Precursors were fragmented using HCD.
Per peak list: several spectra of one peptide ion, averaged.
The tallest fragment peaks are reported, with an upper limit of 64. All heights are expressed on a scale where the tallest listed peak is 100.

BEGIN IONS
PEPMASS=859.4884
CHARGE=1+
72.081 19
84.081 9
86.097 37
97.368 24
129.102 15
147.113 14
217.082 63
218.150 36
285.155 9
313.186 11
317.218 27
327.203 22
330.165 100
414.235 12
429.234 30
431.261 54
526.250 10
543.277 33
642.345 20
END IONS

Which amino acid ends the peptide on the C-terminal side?
That is lysine (K).

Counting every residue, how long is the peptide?
8 amino acid residues.

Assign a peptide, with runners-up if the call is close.
1) SELVNVAK (confidence 99%)

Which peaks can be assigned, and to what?
147.113 [y_1] | 218.150 [y_2] | 317.218 [y_3] | 431.261 [y_4] | 217.082 [b_2] | 330.165 [b_3] | 429.234 [b_4] | 543.277 [b_5] | 642.345 [b_6] | 129.102 [y_1-18] | 414.235 [y_4-17] | 526.250 [b_5-17] | 285.155 [internal NVA] | 313.186 [internal VNV] | 327.203 [internal LVN] | 72.081 [V immonium] | 84.081 [K-17 immonium] | 86.097 [L/I immonium]

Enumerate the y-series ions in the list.
y1, y2, y3 and y4.

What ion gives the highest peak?
The peak at m/z 330.165 belongs to b_3, i.e. the first 3 residues (SEL), charge 1+.